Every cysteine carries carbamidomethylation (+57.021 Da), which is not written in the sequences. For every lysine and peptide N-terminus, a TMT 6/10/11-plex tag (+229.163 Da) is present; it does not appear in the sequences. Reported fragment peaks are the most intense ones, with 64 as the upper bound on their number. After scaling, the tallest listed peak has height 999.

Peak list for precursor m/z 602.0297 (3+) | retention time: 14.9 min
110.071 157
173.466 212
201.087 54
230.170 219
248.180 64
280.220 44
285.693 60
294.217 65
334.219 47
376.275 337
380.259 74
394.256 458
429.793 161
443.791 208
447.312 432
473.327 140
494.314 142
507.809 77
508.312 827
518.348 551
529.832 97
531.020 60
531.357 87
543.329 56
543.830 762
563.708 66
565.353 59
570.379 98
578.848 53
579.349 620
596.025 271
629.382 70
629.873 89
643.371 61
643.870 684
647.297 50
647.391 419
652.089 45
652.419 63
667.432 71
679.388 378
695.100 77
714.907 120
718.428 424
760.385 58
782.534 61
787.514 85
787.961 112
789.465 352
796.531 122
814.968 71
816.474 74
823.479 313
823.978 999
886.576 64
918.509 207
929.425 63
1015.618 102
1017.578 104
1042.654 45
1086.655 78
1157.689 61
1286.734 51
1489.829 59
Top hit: KAEVEAAEAAK
Confidence: secure, 99%
Not ruled out: none close
Modifications: only the fixed ones | Calculated monoisotopic mass: 1803.0710 Da | Bond coverage: 9 of 10 | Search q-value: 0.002 | Taxon: Chaetomium thermophilum
Peak identities: 376.275 [y(1) +K], 447.312 [y(2) +A], 518.348 [y(3) +A], 647.391 [y(4) +E], 718.428 [y(5) +A], 789.465 [y(6) +A], 918.509 [y(7) +E], 1017.578 [y(8) +V], 294.217 [b(1)++ +K], 787.514 [b(3) +AE], 394.256 [b(3)++], 886.576 [b(4) +V], 443.791 [b(4)++], 1015.618 [b(5) +E], 508.312 [b(5)++], 1086.655 [b(6) +A], 543.830 [b(6)++], 1157.689 [b(7) +A], 579.349 [b(7)++], 1286.734 [b(8) +E], 643.870 [b(8)++], 679.388 [b(9)++ +A], 714.907 [b(10)++ +A], 629.382 [y(4)-H2O], 596.025 [prec-H2O+++], 201.087 [int. AE], 230.170 [whole tag]

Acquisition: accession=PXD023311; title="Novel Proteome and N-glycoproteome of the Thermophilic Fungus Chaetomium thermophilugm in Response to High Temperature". The specimen is from Thermochaetoides thermophila. Sample details: strain: CGMCC 3.17990; material: mycelium; medium: CCM medium; time: 3 days growth; temperature: 30, 50 and 55 °C mixed in one TMT set; fraction: 11. Digestion: trypsin. MS/MS on Q Exactive Plus, fragmentation by HCD.